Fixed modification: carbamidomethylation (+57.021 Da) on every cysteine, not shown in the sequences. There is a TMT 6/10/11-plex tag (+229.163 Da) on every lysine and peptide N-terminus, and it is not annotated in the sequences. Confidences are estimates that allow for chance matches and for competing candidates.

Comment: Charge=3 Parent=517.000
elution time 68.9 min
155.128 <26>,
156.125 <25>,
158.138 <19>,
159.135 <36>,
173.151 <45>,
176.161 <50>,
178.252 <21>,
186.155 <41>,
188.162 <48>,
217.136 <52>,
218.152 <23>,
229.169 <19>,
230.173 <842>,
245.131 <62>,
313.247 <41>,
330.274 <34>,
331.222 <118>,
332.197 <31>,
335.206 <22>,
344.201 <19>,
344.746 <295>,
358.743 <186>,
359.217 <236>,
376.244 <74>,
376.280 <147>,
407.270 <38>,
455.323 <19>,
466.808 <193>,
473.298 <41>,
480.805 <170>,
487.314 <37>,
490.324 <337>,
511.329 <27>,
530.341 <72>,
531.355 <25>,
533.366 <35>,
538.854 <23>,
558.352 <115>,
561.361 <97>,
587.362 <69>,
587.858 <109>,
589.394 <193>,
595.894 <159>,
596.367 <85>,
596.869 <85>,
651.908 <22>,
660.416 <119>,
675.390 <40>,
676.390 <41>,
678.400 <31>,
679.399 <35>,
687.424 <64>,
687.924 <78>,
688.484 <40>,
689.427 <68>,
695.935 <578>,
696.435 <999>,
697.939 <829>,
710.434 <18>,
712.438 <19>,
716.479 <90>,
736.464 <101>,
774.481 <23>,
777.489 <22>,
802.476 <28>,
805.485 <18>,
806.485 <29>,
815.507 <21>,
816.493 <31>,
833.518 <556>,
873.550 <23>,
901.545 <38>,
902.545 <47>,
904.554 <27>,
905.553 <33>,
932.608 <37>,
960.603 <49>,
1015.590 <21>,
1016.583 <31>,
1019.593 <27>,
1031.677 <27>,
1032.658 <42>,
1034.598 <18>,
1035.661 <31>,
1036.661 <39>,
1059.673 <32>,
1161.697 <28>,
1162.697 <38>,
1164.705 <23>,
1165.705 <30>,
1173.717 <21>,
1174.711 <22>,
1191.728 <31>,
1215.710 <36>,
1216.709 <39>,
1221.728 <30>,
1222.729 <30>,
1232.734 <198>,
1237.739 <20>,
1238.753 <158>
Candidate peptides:
* EKPFVNK (0.99)
Formula: C64[13C]12H124N13[15N]3O17 | Calculated mass: 1547.9644 Da | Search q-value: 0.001 | Protein: 4Fe-4S ferredoxin, iron-sulphur binding, conserved site (Dhaf_3777, B8FRN3) | Position in protein: 277-283 | Taxon: Desulfitobacterium hafniense
Matched peaks:
m/z 230.173: tag ion
m/z 331.222: a1+
m/z 344.201: int PFV
m/z 358.743: b2++
m/z 359.217: b1+
m/z 376.280: y1+
m/z 407.270: b3++
m/z 473.298: y2-NH3+
m/z 480.805: b4++
m/z 490.324: y2+
m/z 511.329: precursor-NH3+++
m/z 530.341: b5++
m/z 587.362: b6++
m/z 589.394: y3+
m/z 595.894: y6++
m/z 688.484: a2+
m/z 716.479: b2+
m/z 736.464: y4+
m/z 816.493: y5-NH3+
m/z 833.518: y5+
m/z 932.608: a4+
m/z 960.603: b4+
m/z 1031.677: a5+
m/z 1059.673: b5+
m/z 1173.717: b6+
m/z 1174.711: b6+ isotope

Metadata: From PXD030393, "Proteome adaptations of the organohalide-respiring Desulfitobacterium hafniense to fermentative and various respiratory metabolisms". The biological source of the sample is Desulfitobacterium hafniense DCB-2. The digestion used trypsin. Recorded with HCD fragmentation (instrument: Orbitrap Fusion Lumos).